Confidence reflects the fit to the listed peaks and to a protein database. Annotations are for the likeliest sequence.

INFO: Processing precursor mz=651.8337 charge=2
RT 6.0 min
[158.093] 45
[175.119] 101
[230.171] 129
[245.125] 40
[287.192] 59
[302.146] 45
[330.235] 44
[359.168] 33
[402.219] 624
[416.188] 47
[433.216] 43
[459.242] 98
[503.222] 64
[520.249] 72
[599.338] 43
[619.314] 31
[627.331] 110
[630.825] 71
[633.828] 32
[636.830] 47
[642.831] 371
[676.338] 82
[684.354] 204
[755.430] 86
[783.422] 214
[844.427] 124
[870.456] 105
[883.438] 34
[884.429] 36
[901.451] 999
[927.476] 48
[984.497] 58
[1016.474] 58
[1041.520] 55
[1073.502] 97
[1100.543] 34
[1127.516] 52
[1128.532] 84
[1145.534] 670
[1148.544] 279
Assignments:
y1-NH3 158.09
y1 175.12
cleaved tag 230.17
y2-NH3 245.13
b1 287.19
y3-NH3 302.15
y4-NH3 359.17
b2 402.22
y5-NH3 416.19
y5 433.22
b3 459.24
y6-NH3 503.22
y6 520.25
a5 599.34
y7 619.31
b5 627.33
precursor-H2O^2 642.83
y8 676.34
b6 684.35
a7 755.43
b7 783.42
y10 844.43
b8 870.46
y11-H2O 883.44
y11-NH3 884.43
y11 901.45
b9 927.48
b10 984.50
y12 1016.47
b11 1041.52
Top hit: (tmt)-GDGPAGVSGGGSR
Confidence in the match: 99%
Calculated monoisotopic mass: 1301.6527 Da
Precursor error: +0.1 ppm
Bonds covered: 11 of 12
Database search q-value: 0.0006
From protein: RRM domain-containing protein (CHLRE_01g026450v5, A8HQ72)
Taxon: Chlamydomonas reinhardtii

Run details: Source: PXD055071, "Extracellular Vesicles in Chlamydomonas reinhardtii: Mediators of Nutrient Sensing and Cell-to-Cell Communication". The biological material was derived from Chlamydomonas reinhardtii. Sample conditions: material: extracellular vesicles from culture medium. Protein digestion was performed with trypsin. MS2 spectra: HCD, acquired on Orbitrap Fusion.